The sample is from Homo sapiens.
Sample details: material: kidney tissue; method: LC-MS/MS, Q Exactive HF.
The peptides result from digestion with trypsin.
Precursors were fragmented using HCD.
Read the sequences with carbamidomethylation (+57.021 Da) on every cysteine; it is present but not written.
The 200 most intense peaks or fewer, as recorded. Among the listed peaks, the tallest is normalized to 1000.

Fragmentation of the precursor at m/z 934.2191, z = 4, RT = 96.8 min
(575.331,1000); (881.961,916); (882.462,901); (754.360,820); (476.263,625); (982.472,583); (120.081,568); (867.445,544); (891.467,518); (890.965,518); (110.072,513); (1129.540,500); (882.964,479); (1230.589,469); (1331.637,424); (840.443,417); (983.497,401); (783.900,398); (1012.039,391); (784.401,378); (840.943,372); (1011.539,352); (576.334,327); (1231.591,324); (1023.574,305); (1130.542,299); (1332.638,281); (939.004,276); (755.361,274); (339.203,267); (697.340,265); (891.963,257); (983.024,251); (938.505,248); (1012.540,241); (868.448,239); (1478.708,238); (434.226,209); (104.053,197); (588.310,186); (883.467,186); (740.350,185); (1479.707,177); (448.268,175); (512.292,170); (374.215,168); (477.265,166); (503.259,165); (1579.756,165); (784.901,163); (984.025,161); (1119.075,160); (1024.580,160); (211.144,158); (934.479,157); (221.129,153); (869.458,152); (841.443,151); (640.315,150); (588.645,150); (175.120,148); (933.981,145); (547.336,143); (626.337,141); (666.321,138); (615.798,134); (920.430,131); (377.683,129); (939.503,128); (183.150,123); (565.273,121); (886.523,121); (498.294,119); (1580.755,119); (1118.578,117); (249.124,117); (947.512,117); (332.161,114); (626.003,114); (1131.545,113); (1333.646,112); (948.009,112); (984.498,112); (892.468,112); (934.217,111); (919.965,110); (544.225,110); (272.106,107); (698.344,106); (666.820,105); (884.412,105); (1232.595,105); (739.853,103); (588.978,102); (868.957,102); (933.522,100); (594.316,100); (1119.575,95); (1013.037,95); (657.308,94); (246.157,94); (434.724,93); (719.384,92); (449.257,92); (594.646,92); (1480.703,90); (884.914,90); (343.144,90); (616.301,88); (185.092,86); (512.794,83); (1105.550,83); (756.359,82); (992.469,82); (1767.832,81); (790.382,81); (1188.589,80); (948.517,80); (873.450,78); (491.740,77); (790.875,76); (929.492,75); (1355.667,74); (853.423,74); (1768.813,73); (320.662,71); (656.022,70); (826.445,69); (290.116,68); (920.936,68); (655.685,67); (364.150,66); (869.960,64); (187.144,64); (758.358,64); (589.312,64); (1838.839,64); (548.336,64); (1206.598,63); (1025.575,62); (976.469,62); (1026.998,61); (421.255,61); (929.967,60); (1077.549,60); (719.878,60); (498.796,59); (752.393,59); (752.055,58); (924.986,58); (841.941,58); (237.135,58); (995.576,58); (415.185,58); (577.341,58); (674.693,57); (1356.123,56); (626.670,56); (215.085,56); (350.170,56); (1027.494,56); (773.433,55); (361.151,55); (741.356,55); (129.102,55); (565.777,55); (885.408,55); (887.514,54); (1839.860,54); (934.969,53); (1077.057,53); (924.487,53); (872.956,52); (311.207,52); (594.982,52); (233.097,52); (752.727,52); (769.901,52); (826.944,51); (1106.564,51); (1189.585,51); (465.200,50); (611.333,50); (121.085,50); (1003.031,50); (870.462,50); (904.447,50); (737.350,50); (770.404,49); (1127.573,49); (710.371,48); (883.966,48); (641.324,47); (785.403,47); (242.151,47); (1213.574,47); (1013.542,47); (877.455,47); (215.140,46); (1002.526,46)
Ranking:
1) (ac)-LGQHVPTLHPTSEELTIAGMTFTTFDLGGHEQAR - good, 90%
Modified residues: acetylation on the N-terminus | Calculated mass: 3732.8206 Da | Backbone bonds with an ion: 18 of 33 | Protein match: Small COPII coat GTPase SAR1A (SAR1A, Q9NR31) | Position in protein: 50-83 | Protein's organism: Homo sapiens | Order taken from the database: L1-L15, G19-M20
Fragment matches:
- 104.053: Imm-M
- 110.072: Imm-H
- 120.081: Imm-F
- 121.085: Imm-F isotope
- 175.120: y1
- 187.144: internal TL-CO
- 215.085: internal MT-H2O
- 215.140: internal TL
- 221.129: internal TF-CO
- 233.097: internal MT
- 237.135: internal HV
- 242.151: internal IAG
- 246.157: y2
- 249.124: internal TF
- 272.106: internal GMT-H2O
- 290.116: internal GMT
- 320.662: y5^2
- 332.161: internal TFT-H2O
- 350.170: internal TFT
- 364.150: internal TFD
- 374.215: y3
- 377.683: y7^2
- 415.185: internal PTSE
- 434.226: y8^2
- 434.724: y8^2 isotope
- 465.200: internal TTFD
- 491.740: y9^2
- 503.259: y4
- 544.225: internal PTSEE
- 565.273: y10^2
- 565.777: y10^2 isotope
- 615.798: y11^2
- 616.301: y11^2 isotope
- 640.315: y5
- 641.324: y5 isotope
- 657.308: internal PTSEEL
- 666.321: y12^2
- 666.820: y12^2 isotope
- 697.340: y6
- 698.344: y6 isotope
- 739.853: y13^2
- 754.360: y7
- 755.361: y7 isotope
- 756.359: y7 2nd isotope
- 790.382: y14^2
- 867.445: y8
- 868.448: y8 isotope
- 869.458: y8 2nd isotope
- 870.462: y8 3rd isotope
- 884.412: y16^2
- 884.914: y16^2 isotope
- 885.408: y16^2 2nd isotope
- 934.217: p^4
- 976.469: y18^2
- 982.472: y9
- 1026.998: y19^2
- 1027.494: y19^2 isotope
- 1129.540: y10
- 1130.542: y10 isotope
- 1131.545: y10 2nd isotope
- 1230.589: y11
- 1231.591: y11 isotope
- 1232.595: y11 2nd isotope
- 1331.637: y12
- 1332.638: y12 isotope
- 1333.646: y12 2nd isotope
- 1478.708: y13
- 1479.707: y13 isotope
- 1480.703: y13 2nd isotope
- 1579.756: y14
- 1580.755: y14 isotope
- 1838.839: y17